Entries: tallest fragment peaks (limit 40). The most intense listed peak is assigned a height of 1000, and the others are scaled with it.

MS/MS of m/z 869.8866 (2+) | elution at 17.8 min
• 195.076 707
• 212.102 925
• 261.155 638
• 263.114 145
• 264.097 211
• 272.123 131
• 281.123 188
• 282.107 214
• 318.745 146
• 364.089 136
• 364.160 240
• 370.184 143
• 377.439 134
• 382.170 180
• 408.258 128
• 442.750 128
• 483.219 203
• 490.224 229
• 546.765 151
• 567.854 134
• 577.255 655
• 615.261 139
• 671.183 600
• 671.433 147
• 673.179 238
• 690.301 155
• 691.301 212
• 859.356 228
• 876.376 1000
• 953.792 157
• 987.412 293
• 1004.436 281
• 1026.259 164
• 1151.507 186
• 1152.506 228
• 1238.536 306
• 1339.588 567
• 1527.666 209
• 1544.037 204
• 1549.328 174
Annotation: 261.155 (y2); 490.224 (y4); 577.255 (y5); 691.301 (y6); 876.376 (y8); 1004.436 (y9); 1151.507 (y10); 1238.536 (y11); 1339.588 (y12); 1527.666 (y14); 212.102 (b2); 859.356 (y8-17); 987.412 (y9-17); 195.076 (b2-17); 281.123 (b3-18); 282.107 (b3-17); 382.170 (b4-18); 483.219 (b5-18); 1152.506 (y10 13C)
Top candidate: NPSTTSFQGQNSNDNK
Chance of being right: 99%
PTMs: none
Theoretical neutral mass: 1737.7554 Da
Cleavages seen: 10 of 15
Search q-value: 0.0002
From protein: Probable alpha-1,6-mannosyltransferase MNN10 (MNN10, P50108)
Taxon: Saccharomyces cerevisiae
Observed mass: 1737.759 Da

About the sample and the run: Taxonomy: Saccharomyces cerevisiae. Conditions of this sample: strain: BY4742 derivative; material: purified oligosaccharyltransferase complex; genotype: OST3 complex only (ost6 deletion, OST3 overexpression, OST4-1D4 tag); extract: tryptic peptides, EndoH deglycosylated. Cleaved with trypsin. How were the spectra acquired? On Q Exactive, using HCD.